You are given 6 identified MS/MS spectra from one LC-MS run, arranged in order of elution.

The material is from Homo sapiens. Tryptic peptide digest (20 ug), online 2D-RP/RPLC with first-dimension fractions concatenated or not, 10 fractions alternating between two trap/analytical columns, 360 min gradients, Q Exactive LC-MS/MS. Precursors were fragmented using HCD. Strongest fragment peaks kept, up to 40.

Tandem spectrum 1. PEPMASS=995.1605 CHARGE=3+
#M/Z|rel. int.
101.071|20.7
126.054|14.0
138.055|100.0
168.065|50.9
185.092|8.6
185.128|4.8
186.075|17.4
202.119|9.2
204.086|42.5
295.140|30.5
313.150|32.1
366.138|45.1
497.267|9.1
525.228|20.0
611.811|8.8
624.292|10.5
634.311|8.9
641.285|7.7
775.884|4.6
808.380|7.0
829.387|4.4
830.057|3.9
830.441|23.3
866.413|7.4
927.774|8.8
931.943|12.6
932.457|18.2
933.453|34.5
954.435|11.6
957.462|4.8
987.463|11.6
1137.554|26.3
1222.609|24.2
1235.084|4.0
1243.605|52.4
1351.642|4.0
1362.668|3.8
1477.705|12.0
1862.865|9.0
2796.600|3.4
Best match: LAPSQPDPSVQPSEAQQPASHPVASNQSK via the M+1 peak
P(correct): 0.90
Ions assigned:
1243.605  y24 2+
313.150  int(PSQ)
295.140  int(PSQ-H2O)
1137.554  y22 2+
1222.609  y12
830.441  y8
101.071  imm Q
525.228  int(PSQPD)
931.943  y18 2+
987.463  y19-NH3 2+
624.292  int(PDPSVQ)
497.267  b5
1862.865  y18
634.311  y6
611.811  y12 2+
641.285  int(PSEAQQ)
185.128  b2
1235.084  y24-NH3 2+

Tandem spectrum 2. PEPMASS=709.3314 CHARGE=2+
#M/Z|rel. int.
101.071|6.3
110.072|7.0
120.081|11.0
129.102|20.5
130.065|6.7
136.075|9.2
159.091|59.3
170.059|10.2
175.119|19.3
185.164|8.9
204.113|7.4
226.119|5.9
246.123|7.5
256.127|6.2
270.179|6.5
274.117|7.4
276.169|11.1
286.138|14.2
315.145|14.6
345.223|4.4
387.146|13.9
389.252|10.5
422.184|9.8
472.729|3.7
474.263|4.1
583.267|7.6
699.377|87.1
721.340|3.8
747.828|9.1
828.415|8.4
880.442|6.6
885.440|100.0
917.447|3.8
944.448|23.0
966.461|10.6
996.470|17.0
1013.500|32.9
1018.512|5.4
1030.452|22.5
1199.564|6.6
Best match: MSWQGEPQEAVR
P(correct): 0.99
Ions assigned:
885.440  y8
699.377  y6
159.091  imm W
1013.500  y9
175.119  y1
996.470  y9-NH3
315.145  int(WQ)
387.146  b3-H2O
828.415  y7
246.123  int(SW-CO)
274.117  int(SW)
1199.564  y10
101.071  imm Q
226.119  int(PQ)
345.223  y3
474.263  y4

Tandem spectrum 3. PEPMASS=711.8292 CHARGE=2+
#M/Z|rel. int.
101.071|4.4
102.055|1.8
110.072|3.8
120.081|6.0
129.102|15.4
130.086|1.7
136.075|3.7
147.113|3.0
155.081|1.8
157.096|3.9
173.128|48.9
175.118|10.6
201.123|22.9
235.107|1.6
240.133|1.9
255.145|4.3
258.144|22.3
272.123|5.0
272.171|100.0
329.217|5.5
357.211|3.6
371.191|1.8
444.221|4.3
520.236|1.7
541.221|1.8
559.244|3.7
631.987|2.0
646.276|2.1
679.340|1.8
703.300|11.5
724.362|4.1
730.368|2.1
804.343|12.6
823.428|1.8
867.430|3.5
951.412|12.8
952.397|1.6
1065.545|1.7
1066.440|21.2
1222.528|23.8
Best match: TVGVDFTGSN[Deamidated]GDPR
P(correct): 0.99
Ions assigned:
272.171  y2
173.128  a2
1222.528  y12
201.123  b2
258.144  b3
1066.440  y10
129.102  int(VG-CO)
951.412  y9
804.343  y8
703.300  y7
175.118  y1
120.081  imm F
329.217  a4
272.123  int(GVD)
255.145  y2-NH3
444.221  y4
157.096  int(VG)
559.244  y5
357.211  b4
646.276  y6
240.133  b3-H2O
371.191  int(VGVD)

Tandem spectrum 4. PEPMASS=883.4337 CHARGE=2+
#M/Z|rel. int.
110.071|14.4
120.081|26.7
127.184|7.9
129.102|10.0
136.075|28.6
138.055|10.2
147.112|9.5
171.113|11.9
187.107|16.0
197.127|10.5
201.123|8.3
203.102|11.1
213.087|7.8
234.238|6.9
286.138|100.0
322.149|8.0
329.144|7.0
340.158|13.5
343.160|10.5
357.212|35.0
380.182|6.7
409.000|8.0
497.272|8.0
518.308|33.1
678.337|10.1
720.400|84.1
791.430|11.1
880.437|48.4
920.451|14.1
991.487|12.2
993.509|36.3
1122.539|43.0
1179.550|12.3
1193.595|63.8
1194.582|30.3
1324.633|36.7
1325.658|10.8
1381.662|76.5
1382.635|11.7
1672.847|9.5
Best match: LGDVGMAELC[Carbamidomethyl]PGLLHPS
P(correct): 0.99
Ions assigned:
286.138  b3
720.400  y7
1381.662  y13
1193.595  y11
880.437  y8
1122.539  y10
1324.633  y12
993.509  y9
518.308  int(PGLLH)
110.071  imm H
340.158  y3
171.113  b2
203.102  y2
497.272  y9 2+
322.149  y3-H2O
329.144  int(GDVG)

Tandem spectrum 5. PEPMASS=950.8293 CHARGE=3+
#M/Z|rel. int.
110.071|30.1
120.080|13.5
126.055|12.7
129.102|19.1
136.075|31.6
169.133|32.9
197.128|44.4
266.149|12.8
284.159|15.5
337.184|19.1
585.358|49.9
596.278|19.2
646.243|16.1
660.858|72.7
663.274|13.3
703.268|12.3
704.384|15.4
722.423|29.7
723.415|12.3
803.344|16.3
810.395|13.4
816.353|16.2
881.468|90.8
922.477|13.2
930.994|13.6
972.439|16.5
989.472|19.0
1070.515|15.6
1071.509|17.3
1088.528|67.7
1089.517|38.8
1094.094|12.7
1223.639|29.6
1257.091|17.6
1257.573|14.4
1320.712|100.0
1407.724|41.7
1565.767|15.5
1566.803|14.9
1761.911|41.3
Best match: GAGSENFGLGVVPVSASPSSVEVHPVLEK via the M+1 peak
P(correct): 0.90
Ions assigned:
1320.712  y12
881.468  y17 2+
660.858  y12 2+
1088.528  b12
585.358  y5
197.128  int(VP)
1407.724  y13
1761.911  y17
169.133  int(VP-CO)
110.071  imm H
722.423  y6
1223.639  y11
129.102  y1-H2O
989.472  b11
1071.509  b12-NH3
972.439  b11-NH3
816.353  b9-NH3
646.243  b7-NH3
1070.515  b12-H2O
284.159  int(PVS)
704.384  y13 2+
930.994  y18 2+
120.080  imm F
663.274  b7
922.477  y18-NH3 2+
266.149  int(PVS-H2O)
1094.094  y22 2+
703.268  b8-NH3

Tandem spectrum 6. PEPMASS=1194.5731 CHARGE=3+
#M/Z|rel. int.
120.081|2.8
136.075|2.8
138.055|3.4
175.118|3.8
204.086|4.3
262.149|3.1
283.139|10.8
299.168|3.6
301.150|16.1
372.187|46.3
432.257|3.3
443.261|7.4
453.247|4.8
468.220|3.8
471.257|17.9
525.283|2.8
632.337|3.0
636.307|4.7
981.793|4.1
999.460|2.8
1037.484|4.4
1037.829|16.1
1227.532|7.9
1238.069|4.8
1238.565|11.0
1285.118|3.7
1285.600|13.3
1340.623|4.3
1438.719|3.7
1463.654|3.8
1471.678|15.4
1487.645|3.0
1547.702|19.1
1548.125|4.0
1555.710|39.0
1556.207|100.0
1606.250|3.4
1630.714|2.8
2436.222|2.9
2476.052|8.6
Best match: ATQAVPAPNQQPEVFC[Carbamidomethyl]NQIFINNEWHDAVSR via the M+1 peak
P(correct): 0.90
Ions assigned:
1556.207  y26 2+ M+1
372.187  b4
1555.710  y26 2+
471.257  b5
301.150  b3
1471.678  y24 2+
1238.565  y20 2+ M+1
283.139  b3-H2O
1227.532  y10
443.261  a5
453.247  b5-H2O
1238.069  y20 2+
636.307  int(PAPNQQ)
1340.623  y11
468.220  int(PNQQ)
175.118  y1
299.168  int(QAV)
432.257  y4
262.149  y2
120.081  imm F
999.460  y8